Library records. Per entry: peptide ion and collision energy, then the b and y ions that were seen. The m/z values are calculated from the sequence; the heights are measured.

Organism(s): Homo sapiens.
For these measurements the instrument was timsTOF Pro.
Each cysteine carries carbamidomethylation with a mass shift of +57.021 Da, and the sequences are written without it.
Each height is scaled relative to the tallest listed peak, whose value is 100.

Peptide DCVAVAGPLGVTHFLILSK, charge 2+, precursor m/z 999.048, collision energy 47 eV
234.145 32 y2+
276.065 72 b2+
375.133 39 b3+
446.170 100 b4+
460.313 59 y4+
545.239 57 b5+
573.397 7 y5+
616.276 38 b6+
673.297 43 b7+
883.434 36 b9+
940.456 23 b10+
958.572 29 y8+
1057.641 14 y9+
1114.662 7 y10+
1324.799 34 y12+
1381.820 45 y13+
1452.857 41 y14+
1622.963 16 y16+
1650.867 26 b16+

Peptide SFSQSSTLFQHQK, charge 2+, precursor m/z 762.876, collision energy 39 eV
235.108 37 b2+
275.171 98 y2+
322.140 52 b3+
412.230 52 y3+
450.198 34 b4+
537.230 45 b5+
540.289 45 y4+
687.357 100 y5+
725.310 10 b7+
800.441 9 y6+
901.489 30 y7+
985.463 41 b9+
988.521 43 y8+
1075.553 83 y9+
1203.612 8 y10+
1250.580 31 b11+
1290.644 8 y11+

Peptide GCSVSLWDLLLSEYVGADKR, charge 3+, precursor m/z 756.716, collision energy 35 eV
218.059 44 b2+
303.214 60 y2+
305.091 12 b3+
404.160 60 b4+
418.241 25 y3+
546.299 28 y5+
569.299 100 y10++
604.276 76 b6+
625.841 48 y11++
645.368 11 y6+
682.383 82 y12++
739.896 25 y13++
808.431 28 y7+
832.936 58 y14++
889.478 61 y15++
932.994 91 y16++
937.474 27 y8+
982.528 84 y17++
1018.466 22 b9+
1024.506 26 y9+
1026.044 82 y18++
1137.590 42 y10+
1250.674 43 y11+
1478.785 12 y13+

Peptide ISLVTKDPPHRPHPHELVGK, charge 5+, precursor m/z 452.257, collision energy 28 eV
204.134 100 y2+
303.203 20 y3+
341.698 47 y6++
390.224 44 y7++
416.287 47 y4+
545.329 56 y5+
585.331 97 y10++
653.860 22 y11++
682.388 21 y6+
702.386 52 y12++
750.913 33 y13++
757.445 44 b7+
779.441 42 y7+
808.426 9 y14++
916.500 38 y8+
1169.654 11 y10+

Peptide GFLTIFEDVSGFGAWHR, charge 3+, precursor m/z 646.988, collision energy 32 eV
312.178 46 y2+
318.181 22 b3+
387.196 65 y6++
419.229 89 b4+
459.222 41 y8++
498.257 10 y3+
532.313 56 b5+
566.270 40 y10++
569.294 67 y4+
626.316 55 y5+
630.791 54 y11++
679.381 100 b6+
704.326 85 y12++
760.868 53 y13++
773.384 24 y6+
811.392 10 y14++
830.406 26 y7+
867.934 39 y15++
917.438 29 y8+
923.451 22 b8+
1016.506 39 y9+
1260.576 10 y11+

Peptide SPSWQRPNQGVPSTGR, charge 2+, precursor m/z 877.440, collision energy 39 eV
420.220 87 y4+
517.273 71 y5+
586.262 100 b5+
673.363 93 y7+
742.363 100 b6+
953.459 100 b8+
1012.517 51 y10+
1296.677 29 y12+

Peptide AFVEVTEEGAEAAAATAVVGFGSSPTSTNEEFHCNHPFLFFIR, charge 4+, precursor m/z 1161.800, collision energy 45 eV
219.113 19 b2+
318.181 52 b3+
447.224 100 b4+
546.292 88 b5+
647.340 65 b6+
695.424 19 y5+
744.372 26 y11++
776.383 20 b7+
817.906 35 y12++
905.425 54 b8+
939.545 19 y7+
962.447 37 b9+
1033.484 32 b10+
1076.604 30 y8+
1162.526 10 b11+
1197.060 63 y19++
1233.563 10 b12+
1240.576 19 y20++
1284.092 9 y21++
1312.603 50 y22++
1375.638 22 b14+
1386.137 50 y23++
1414.648 30 y24++
1446.675 24 b15+
1464.182 54 y25++
1549.235 36 y27++

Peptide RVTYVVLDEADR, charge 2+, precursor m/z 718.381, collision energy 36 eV
357.224 8 b3+
361.183 46 y3+
490.226 69 y4+
520.288 8 b4+
605.253 16 y5+
619.356 20 b5+
718.337 100 y6+
718.425 71 b6+
817.405 7 y7+
831.509 6 b7+
916.473 8 y8+
946.536 23 b8+
1075.578 18 b9+
1180.584 29 y10+
1261.642 26 b11+

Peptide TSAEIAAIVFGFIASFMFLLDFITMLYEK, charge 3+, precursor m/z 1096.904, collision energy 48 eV
389.167 100 b4+
439.219 77 y3+
502.251 42 b5+
552.303 31 y4+
573.288 35 b6+
644.325 67 b7+
683.343 42 y5+
757.409 40 b8+
784.391 9 y6+
856.477 50 b9+
897.475 11 y7+
1003.546 39 b10+
1041.538 56 y17++
1044.543 42 y8+
1060.567 21 b11+
1159.570 39 y9+
1207.636 26 b12+
1272.654 24 y10+
1320.720 31 b13+
1385.739 35 y11+
1391.757 23 b14+
1532.807 30 y12+

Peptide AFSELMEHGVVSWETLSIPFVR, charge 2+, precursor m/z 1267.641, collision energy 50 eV
421.256 23 y3+
518.309 22 y4+
679.312 10 b6+
718.425 37 y6+
831.509 24 y7+
932.556 22 y8+
945.413 45 b8+
1061.599 100 y9+
1200.572 42 b11+
1433.779 24 y12+